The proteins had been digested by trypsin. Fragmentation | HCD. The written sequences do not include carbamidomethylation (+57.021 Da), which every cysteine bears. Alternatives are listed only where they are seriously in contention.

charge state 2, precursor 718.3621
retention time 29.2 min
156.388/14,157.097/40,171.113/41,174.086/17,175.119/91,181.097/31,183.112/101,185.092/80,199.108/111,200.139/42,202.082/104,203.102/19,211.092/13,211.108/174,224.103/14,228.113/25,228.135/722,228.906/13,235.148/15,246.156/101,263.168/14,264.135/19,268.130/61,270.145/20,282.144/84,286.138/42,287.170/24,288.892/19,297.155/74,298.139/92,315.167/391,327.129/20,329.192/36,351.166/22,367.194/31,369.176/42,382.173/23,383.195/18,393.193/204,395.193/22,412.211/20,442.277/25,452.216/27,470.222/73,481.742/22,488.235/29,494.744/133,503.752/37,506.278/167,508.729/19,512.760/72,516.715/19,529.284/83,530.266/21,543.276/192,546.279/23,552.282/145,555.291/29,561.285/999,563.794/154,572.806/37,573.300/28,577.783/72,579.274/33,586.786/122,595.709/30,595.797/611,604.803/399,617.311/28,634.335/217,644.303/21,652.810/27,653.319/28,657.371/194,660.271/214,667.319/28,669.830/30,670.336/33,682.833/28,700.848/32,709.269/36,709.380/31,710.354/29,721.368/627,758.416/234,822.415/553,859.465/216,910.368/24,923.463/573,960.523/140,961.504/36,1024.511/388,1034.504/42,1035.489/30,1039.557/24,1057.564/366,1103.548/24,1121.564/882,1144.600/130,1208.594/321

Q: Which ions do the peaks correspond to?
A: 175.12 -> y1 +R | 246.16 -> y2 +A | 393.19 -> y3 +M(ox) | 506.28 -> y4 +I | 634.34 -> y5 +Q | 721.37 -> y6 +S | 822.42 -> y7 +T | 923.46 -> y8 +T | 1024.51 -> y9 +T | 512.76 -> y9^2 | 1121.56 -> y10 +P | 561.29 -> y10^2 | 1208.59 -> y11 +S | 604.80 -> y11^2 | 228.14 -> b2 +LN | 315.17 -> b3 +S | 329.19 -> y3-64 | 442.28 -> y4-64 | 617.31 -> y5-17 | 657.37 -> y6-64 | 758.42 -> y7-64 | 859.47 -> y8-64 | 503.75 -> y9-18^2 | 1057.56 -> y10-64 | 1103.55 -> y10-18 | 529.28 -> y10-64^2 | 552.28 -> y10-18^2 | 1144.60 -> y11-64 | 572.81 -> y11-64^2 | 595.80 -> y11-18^2 | 211.11 -> b2-17 | 297.16 -> b3-18 | 298.14 -> b3-17 | 395.19 -> b4-17 | 200.14 -> a2 | 287.17 -> a3 | 157.10 -> int SP-28 | 171.11 -> int PT-28 | 174.09 -> int NS-28 | 181.10 -> int PT-18 | 185.09 -> int SP | 199.11 -> int PT | 202.08 -> int NS | 203.10 -> int TT | 268.13 -> int SPT-18 | 286.14 -> int SPT | 488.24 -> int PTTTS

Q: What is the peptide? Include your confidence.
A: LNSPTTTSQIM(ox)AR
Assignment confidence: very strong, 99%

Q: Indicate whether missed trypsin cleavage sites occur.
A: Missed cleavages: none.

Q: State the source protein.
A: Hairy/enhancer-of-split related with YRPW motif protein 2 (HEY2, Q9UBP5), residues 37 to 49.